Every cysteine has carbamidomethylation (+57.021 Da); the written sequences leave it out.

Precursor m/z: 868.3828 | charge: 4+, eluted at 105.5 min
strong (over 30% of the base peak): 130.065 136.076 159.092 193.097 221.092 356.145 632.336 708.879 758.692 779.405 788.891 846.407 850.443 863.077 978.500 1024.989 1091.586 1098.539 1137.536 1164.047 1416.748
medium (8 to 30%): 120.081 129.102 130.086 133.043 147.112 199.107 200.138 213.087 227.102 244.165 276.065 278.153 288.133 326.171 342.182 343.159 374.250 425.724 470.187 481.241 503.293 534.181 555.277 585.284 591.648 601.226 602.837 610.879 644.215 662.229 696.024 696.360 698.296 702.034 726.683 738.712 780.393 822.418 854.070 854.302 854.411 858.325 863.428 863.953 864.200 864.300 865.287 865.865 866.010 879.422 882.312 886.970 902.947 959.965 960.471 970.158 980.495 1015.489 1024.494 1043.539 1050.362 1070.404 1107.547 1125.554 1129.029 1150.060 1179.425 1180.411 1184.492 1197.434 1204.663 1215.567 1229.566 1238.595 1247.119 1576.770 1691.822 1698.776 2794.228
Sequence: GYSDEDNTWEPEENLDCPDLIQAFEEARK [0.99]
Theoretical neutral mass: 3469.4892 Da; Matched intensity: 62%; Backbone bonds with an ion: 18 of 28; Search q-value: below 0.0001; From protein: Heterochromatin protein 1 (LOC113503218, A0A7E5WJE2); Residues: 45-73; Species: Trichoplusia ni
Assigned peaks: y(8) 978.500; y(12)++ 708.879; a(2) 193.097; y(7) 850.443; y(13)++ 788.891; y(19)++ 1137.536; y(12) 1416.748; y(6) 779.405; imm. W 159.092; y(14)++ 846.407; internal EPE 356.145; y(9) 1091.586; imm. Y 136.076; b(2) 221.092; y(19)+++ 758.692; y(5) 632.336; y(1) 147.112; internal EP 227.102; internal EP-CO 199.107; y(10) 1204.663; internal PEENLD 698.296; y(13) 1576.770; y(16)++ isotope 960.471; imm. F 120.081; b(8)-NH3 865.287; y(15)++ 902.947; y(1)-H2O 129.102; internal PEEN 470.187; internal PD 213.087; y(19)-NH3++ 1129.029; internal DC 276.065; y(4) 503.293; y(3) 374.250; b(8) 882.312; y(16)++ 959.965; b(10) 1197.434; b(10)-H2O 1179.425; b(8)-H2O 864.300; y(7)++ 425.724; y(10)++ 602.837; b(10)-NH3 1180.411; y(1)-NH3 130.086; y(17)++ 1024.494; internal PDL 326.171; internal TW 288.133; y(8)-NH3++ 481.241; internal NLD 343.159; y(17)-H2O++ 1015.489; y(14) 1691.822; b(5)-H2O 534.181; imm. C(cam) 133.043

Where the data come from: Derived from Trichoplusia ni. Experimental condition: strain: High Five cells; material: purified recombinant human UBR4/KCMF1/CALM1 complex with copurified insect proteins; extract: HisTrap affinity and size-exclusion purification. Protease used: trypsin. How were the spectra acquired? On Orbitrap Exploris 480, using HCD.